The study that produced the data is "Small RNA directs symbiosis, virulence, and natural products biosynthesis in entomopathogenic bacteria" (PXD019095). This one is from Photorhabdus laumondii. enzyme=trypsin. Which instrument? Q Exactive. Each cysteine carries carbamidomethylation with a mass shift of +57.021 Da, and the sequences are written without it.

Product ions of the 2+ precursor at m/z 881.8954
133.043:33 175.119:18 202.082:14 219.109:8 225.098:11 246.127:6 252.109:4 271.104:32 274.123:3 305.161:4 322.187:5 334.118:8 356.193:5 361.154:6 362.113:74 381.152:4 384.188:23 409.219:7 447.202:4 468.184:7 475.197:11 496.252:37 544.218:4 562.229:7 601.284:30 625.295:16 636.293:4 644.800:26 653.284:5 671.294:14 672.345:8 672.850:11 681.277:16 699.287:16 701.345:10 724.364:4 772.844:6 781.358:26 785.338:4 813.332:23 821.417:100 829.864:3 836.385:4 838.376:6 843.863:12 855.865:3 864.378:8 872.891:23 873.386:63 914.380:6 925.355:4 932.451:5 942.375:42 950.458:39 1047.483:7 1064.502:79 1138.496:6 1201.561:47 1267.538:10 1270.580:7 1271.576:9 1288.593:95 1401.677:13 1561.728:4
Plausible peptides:
#1 SNCISHNEPVESSFR: high
Molecular formula: C72H111N23O27S | Calculated mass: 1761.7740 Da | Mass error: +1.2 ppm | Matched intensity: 89% | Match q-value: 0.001 | Residues whose order the peaks leave open: none
Identified fragments:
* 175.119 = y1+
* 322.187 = y2+
* 409.219 = y3+
* 496.252 = y4+
* 625.295 = y5+
* 724.364 = y6+
* 821.417 = y7+
* 950.458 = y8+
* 1064.502 = y9+
* 1201.561 = y10+
* 601.284 = y10++
* 1288.593 = y11+
* 644.800 = y11++
* 1401.677 = y12+
* 701.345 = y12++
* 781.358 = y13++
* 838.376 = y14++
* 202.082 = b2+
* 362.113 = b3+
* 475.197 = b4+
* 562.229 = b5+
* 699.287 = b6+
* 813.332 = b7+
* 942.375 = b8+
* 1138.496 = b10+
* 1267.538 = b11+
* 305.161 = y2-NH3+
* 932.451 = y8-H2O+
* 1047.483 = y9-NH3+
* 1270.580 = y11-H2O+
* 1271.576 = y11-NH3+
* 636.293 = y11-NH3++
* 772.844 = y13-NH3++
* 829.864 = y14-NH3++
* 544.218 = b5-H2O+
* 681.277 = b6-H2O+
* 925.355 = b8-NH3+
* 334.118 = a3+
* 447.202 = a4+
* 671.294 = a6+
* 785.338 = a7+
* 914.380 = a8+
* 872.891 = parent-H2O++
* 873.386 = parent-NH3++
* 225.098 = internal-SH
* 246.127 = internal-CI-CO
* 252.109 = internal-HN
* 274.123 = internal-CI
* 361.154 = internal-CIS
* 381.152 = internal-HNE
* 468.184 = internal-SHNE
* 133.043 = C(cam) immonium